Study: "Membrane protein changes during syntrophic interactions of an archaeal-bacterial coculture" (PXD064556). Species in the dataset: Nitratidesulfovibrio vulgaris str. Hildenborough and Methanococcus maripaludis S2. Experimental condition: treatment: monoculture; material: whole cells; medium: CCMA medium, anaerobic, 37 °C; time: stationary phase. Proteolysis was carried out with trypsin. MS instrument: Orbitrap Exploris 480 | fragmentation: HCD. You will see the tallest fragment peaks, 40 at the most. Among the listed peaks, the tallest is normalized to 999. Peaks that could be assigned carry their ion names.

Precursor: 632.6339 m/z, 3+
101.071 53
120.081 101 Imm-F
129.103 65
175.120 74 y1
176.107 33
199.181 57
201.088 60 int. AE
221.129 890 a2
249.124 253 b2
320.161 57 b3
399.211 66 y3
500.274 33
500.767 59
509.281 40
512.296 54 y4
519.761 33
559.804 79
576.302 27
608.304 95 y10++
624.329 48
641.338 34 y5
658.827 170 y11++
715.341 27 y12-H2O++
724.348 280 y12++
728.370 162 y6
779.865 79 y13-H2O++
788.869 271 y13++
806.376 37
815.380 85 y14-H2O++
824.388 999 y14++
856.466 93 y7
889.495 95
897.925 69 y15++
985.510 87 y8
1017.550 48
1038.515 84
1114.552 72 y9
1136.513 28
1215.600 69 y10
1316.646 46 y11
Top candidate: TFAEMTTEEKSEISHR
Assignment confidence: 0.99
Close rivals: none found
Mods: none
Elemental formula: C79H126N22O30S
Cleavages seen: 14 of 15
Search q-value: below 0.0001
Protein: dITP/XTP pyrophosphatase (MMP0214, Q6M0Q5)
Taxon: Methanococcus maripaludis